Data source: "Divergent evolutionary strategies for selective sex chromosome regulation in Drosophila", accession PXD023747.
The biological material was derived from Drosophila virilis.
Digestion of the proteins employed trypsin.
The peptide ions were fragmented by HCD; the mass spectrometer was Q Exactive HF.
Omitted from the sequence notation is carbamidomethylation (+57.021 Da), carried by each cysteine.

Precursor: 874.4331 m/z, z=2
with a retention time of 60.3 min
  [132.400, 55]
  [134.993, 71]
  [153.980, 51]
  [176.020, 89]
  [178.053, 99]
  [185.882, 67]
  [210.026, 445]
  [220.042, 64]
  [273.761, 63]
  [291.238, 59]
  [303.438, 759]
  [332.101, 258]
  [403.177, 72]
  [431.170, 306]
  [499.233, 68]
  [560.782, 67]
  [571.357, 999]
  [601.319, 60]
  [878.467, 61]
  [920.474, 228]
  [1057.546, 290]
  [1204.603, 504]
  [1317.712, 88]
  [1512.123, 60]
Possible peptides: {"CGNVIFHSFDPVTVR": "90%"}
PTMs: only the fixed ones | Calculated mass: 1746.8512 Da | Precursor mass error: +0.3 ppm | Matched intensity: 56% | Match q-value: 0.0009 | Protein match: Exosome complex exonuclease RRP44 (Dvir\GJ23805, B4LXN5) | Measured neutral mass: 1746.852 Da
Matched peaks: b3 = 332.101, a4 = 403.177, b4 = 431.170, y5 = 571.357, y8 = 920.474, y9 = 1057.546, y10 = 1204.603, y11 = 1317.712